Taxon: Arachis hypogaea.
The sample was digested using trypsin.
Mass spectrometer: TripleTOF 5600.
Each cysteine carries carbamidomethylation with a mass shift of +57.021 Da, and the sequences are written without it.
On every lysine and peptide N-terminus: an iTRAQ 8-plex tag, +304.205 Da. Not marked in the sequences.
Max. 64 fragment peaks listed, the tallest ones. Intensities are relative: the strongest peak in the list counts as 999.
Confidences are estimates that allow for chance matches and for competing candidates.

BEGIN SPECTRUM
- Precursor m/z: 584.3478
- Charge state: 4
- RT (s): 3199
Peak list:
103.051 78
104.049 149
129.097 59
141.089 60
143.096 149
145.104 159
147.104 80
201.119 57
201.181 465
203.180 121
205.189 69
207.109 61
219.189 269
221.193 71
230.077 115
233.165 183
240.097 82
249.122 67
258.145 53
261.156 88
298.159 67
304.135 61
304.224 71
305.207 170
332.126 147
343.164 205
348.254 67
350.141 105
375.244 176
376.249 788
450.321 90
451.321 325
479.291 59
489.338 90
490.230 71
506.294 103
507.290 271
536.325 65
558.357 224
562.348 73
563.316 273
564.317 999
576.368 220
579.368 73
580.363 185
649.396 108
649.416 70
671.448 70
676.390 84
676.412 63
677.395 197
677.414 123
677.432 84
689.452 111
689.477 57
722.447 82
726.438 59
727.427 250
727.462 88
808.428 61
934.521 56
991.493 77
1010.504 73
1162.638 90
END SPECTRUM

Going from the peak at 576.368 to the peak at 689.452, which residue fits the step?
The interval measures 113.084 and matches leucine or isoleucine (L/I), residue mass 113.084.

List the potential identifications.
ALSILEQLVEPDDRK (99%)

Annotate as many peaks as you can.
376.249 -> b(1), 451.321 -> y(1), 558.357 -> b(3)-H2O, 576.368 -> b(3), 689.452 -> b(4), 1162.638 -> y(7), 489.338 -> b(2), 722.447 -> y(3), 671.448 -> b(4)-H2O, 348.254 -> a(1), 934.521 -> y(5)

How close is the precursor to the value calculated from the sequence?
+8.8 ppm, based on a calculated m/z of 584.3427.

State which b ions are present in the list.
b1, b2, b3 and b4.

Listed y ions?
y1, y3, y5 and y7.

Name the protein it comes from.
Tetratricopeptide SHNi-TPR domain-containing protein (Ahy_B05g079494, A0A444Z9Z3), residues 314 to 328; it is shared, with other genes numbering 1.